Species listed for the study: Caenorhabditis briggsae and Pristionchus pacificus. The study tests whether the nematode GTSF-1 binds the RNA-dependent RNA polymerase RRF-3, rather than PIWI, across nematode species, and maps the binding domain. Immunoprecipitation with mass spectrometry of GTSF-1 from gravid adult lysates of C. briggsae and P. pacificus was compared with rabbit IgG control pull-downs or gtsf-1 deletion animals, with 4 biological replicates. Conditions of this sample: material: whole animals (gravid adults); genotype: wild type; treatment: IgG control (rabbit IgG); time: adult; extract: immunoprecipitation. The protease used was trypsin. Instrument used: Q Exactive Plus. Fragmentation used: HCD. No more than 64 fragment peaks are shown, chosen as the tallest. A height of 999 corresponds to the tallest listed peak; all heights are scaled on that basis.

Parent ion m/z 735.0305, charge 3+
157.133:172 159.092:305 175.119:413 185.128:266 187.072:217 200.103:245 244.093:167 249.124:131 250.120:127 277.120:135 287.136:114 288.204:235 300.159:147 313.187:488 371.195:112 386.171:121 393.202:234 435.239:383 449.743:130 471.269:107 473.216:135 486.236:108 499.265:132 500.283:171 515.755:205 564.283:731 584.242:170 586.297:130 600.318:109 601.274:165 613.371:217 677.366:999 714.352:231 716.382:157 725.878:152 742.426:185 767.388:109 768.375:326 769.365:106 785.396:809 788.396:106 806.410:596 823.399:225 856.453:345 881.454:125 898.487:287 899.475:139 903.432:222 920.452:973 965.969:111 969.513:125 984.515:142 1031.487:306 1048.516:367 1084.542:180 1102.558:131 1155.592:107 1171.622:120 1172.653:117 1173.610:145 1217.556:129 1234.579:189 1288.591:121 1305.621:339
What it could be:
  IAQWTNAIADAQNELEM(ox)LR [high, 99%]
Mods: oxidation on M17
Calculated monoisotopic mass: 2202.0739 Da
Error: -1.9 ppm
Explained intensity: 81%
Bonds covered: 17 of 18
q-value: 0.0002
Protein: Uncharacterized protein (WBGene00305167, A0A8R1ZCF7)
Protein's organism: Pristionchus pacificus
Matched peaks:
175.119 → y1
288.204 → y2
435.239 → y3
564.283 → y4
677.366 → y5
806.410 → y6
920.452 → y7
1048.516 → y8
1234.579 → y10
1305.621 → y11
185.128 → b2
313.187 → b3
499.265 → b4
600.318 → b5
714.352 → b6
785.396 → b7
898.487 → b8
969.513 → b9
1084.542 → b10
1155.592 → b11
500.283 → y4-CH4SO
613.371 → y5-CH4SO
788.396 → y6-H2O
856.453 → y7-CH4SO
903.432 → y7-NH3
984.515 → y8-CH4SO
1031.487 → y8-NH3
515.755 → y8-H2O++
1217.556 → y10-NH3
1288.591 → y11-NH3
767.388 → b7-H2O
768.375 → b7-NH3
881.454 → b8-NH3
157.133 → a2
471.269 → a4
187.072 → int AD
200.103 → int AQ
244.093 → int NE
287.136 → int TNA
300.159 → int IAD
371.195 → int AIAD
386.171 → int ADAQ
473.216 → int WTNA
159.092 → Imm-W